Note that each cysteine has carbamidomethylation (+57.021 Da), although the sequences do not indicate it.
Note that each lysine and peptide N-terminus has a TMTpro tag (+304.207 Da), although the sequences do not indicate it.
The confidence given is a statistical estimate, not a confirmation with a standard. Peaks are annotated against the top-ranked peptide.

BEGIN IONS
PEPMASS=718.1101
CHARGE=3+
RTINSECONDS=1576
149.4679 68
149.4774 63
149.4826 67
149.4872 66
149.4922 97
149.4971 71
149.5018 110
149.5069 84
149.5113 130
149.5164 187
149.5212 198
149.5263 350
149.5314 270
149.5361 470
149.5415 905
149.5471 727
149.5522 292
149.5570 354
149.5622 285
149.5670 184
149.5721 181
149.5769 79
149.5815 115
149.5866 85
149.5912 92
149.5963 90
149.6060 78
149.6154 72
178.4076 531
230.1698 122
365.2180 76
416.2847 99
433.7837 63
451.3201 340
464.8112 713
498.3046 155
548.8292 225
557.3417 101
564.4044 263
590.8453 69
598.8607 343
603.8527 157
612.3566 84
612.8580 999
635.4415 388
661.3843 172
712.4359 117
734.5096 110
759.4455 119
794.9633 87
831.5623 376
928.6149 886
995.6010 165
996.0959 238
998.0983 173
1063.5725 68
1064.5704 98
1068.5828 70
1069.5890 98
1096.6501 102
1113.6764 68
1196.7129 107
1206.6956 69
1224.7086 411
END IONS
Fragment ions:
451.3201 → y1
564.4044 → y2
635.4415 → y3
734.5096 → y4
831.5623 → y5
416.2847 → y5++
928.6149 → y6
464.8112 → y6++
433.7837 → b2++
995.6010 → b3
498.3046 → b3++
1096.6501 → b4
548.8292 → b4++
1224.7086 → b5
612.8580 → b5++
661.3843 → b6++
759.4455 → b8++
794.9633 → b9++
1206.6956 → b5-H2O
603.8527 → b5-H2O++
1196.7129 → a5
712.4359 → precursor-NH3+++
365.2180 → internal-PPVA
Best candidate: KEETQPPVALK
Confidence: 0.99
Mods: only the fixed ones
Theoretical neutral mass: 2151.3085 Da
Precursor mass error: -0.0 ppm
Explained intensity: 44%
Bond coverage: 9 of 10
Organism: Homo sapiens
Neutral mass: 2151.308 Da

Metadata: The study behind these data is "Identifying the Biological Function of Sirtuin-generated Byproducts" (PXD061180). The sample was obtained from Homo sapiens. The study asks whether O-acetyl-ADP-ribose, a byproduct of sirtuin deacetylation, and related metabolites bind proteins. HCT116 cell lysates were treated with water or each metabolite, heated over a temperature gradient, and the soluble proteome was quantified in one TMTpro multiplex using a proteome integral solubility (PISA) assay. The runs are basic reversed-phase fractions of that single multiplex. Sample details: strain: HCT116; material: cell lysate; extract: soluble fraction after 48-58 °C heat gradient; multiplexed treatments: water control, O-acetyl-ADP-ribose, ADP-ribose, nicotinamide, NAD, AMP (1 mM each). Enzymatic digestion was performed using trypsin. The peptide ions were fragmented by HCD; the mass spectrometer was Orbitrap Fusion Lumos.